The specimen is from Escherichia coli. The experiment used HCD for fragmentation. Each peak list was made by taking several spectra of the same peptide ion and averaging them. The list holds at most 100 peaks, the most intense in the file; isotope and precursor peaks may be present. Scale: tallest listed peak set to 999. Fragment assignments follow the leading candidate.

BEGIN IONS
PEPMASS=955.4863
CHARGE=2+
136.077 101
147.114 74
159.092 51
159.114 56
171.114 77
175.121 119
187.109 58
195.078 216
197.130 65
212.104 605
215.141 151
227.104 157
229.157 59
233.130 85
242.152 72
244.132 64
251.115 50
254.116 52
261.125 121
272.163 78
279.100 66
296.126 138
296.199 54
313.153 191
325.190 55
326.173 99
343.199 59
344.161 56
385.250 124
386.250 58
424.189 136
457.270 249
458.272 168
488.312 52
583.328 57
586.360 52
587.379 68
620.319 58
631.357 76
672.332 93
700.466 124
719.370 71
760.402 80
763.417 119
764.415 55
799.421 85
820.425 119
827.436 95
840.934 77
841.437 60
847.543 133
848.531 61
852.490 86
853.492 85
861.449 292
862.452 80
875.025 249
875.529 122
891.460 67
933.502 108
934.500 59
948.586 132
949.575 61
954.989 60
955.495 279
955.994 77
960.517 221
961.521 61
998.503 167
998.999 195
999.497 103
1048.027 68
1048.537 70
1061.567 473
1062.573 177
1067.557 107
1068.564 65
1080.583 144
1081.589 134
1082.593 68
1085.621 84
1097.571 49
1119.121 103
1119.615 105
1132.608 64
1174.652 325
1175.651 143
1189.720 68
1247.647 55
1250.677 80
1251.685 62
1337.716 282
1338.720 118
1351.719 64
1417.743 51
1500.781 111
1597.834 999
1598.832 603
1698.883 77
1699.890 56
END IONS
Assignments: [(175.121, "y1 +R"), (631.357, "y6"), (760.402, "y7 +E"), (861.449, "y8 +T"), (960.517, "y9 +V"), (1061.567, "y10 +T"), (1174.652, "y11 +L"), (1337.716, "y12 +Y"), (1500.781, "y13 +Y"), (1597.834, "y14 +P"), (799.421, "y14²⁺"), (1698.883, "y15 +T"), (212.104, "b2 +NP"), (313.153, "b3 +T"), (840.934, "y15-H2O²⁺"), (195.078, "b2-NH3"), (296.126, "b3-NH3"), (955.495, "p²⁺"), (197.130, "int LT-H2O"), (215.141, "int LT"), (233.130, "int PY-CO"), (261.125, "int PY"), (344.161, "int NAGT"), (424.189, "int PYY"), (136.077, "Imm-Y"), (841.437, "y15-H2O²⁺ isotope"), (862.452, "y8 isotope"), (955.994, "p²⁺ isotope"), (961.521, "y9 isotope"), (1062.573, "y10 isotope"), (1175.651, "y11 isotope"), (1338.720, "y12 isotope"), (1598.832, "y14 isotope"), (1699.890, "y15 isotope")]
Likeliest peptide: NPTPYYLTVTELNAGTR
Reliability: near certain
Molecular formula: C85H132N22O28
Bonds covered: 11 of 16
Protein match: Chaperone protein FimC (fimC, P31697)
Position in protein: 180-196